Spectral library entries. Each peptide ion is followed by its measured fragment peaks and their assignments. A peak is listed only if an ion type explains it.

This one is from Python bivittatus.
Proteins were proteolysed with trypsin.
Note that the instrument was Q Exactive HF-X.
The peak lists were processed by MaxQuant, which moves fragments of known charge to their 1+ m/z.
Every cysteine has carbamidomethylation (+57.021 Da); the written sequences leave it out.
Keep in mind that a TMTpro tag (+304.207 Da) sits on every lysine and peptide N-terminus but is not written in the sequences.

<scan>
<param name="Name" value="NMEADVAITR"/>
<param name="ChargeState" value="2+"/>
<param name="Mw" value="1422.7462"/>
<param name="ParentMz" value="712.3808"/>
<mz>112.087 158.093 175.119 259.140 276.167 305.214 372.224 419.258 442.274 460.287 550.297 559.357 674.383 679.342 745.422 865.405</mz>
<intensity>5.2 10.9 54.5 13.7 8.6 11.6 4.9 15.6 7.2 10.1 7.0 100.0 6.2 9.9 6.8 19.1</intensity>
<assignment>"immonium R-NH3" "y1-NH3" "y1" "y2-NH3" "y2" "whole tag" "y3-NH3" "b1" "y4-H2O" "y4" "b2" "y5" "y6" "b3" "y7" "b5"</assignment>
</scan>
Confidence in the match: confident

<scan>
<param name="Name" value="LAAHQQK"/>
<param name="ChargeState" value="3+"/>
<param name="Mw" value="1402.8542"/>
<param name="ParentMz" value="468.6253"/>
<mz>110.072 266.125 305.214 390.304 418.299 451.320 489.336 532.378 560.373 562.352 579.379 669.436 689.426 690.411 697.431 707.436 825.490 844.497 1403.861</mz>
<intensity>100.0 6.1 13.0 5.2 15.4 42.6 40.4 7.0 80.4 14.1 21.3 16.8 14.9 10.1 28.8 9.5 16.7 9.8 7.7</intensity>
<assignment>"immonium H" "internal-HQ" "whole tag" "a1" "b1" "y1" "b2" "a3" "b3" "y2-NH3" "y2" "a4" "y3-H2O" "y3-NH3" "b4" "y3" "b5" "y4" "precursor"</assignment>
</scan>
Confidence in the match: confident

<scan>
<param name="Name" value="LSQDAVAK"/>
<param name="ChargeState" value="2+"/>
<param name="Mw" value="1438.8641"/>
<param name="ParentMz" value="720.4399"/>
<mz>305.214 390.304 418.299 451.320 522.358 604.396 692.463 748.416 790.463 819.454 918.522 989.559 1022.578 1439.885</mz>
<intensity>20.7 7.2 15.0 32.5 14.2 5.4 7.5 10.3 7.9 6.9 12.4 10.8 8.7 100.0</intensity>
<assignment>"whole tag" "a1" "b1" "y1" "y2" "y3-NH3" "y4" "b4" "y5-NH3" "b5" "b6" "b7" "y7" "precursor"</assignment>
</scan>
Confidence in the match: confident

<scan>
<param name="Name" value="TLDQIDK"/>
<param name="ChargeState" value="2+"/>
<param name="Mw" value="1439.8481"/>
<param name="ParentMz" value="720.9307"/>
<mz>305.214 378.267 406.262 451.320 501.336 519.346 566.347 634.373 679.429 734.437 762.432 790.462 807.490 847.520 875.516 922.511 990.541 1035.597 1440.851</mz>
<intensity>23.0 4.2 26.5 53.0 3.3 14.4 21.9 44.1 16.0 3.7 26.0 8.4 18.8 3.5 14.8 8.3 27.3 8.0 100.0</intensity>
<assignment>"whole tag" "a1" "b1" "y1" "b2-H2O" "b2" "y2" "b3" "y3" "a4" "b4" "y4-NH3" "y4" "a5" "b5" "y5" "b6" "y6" "precursor"</assignment>
</scan>
Confidence in the match: confident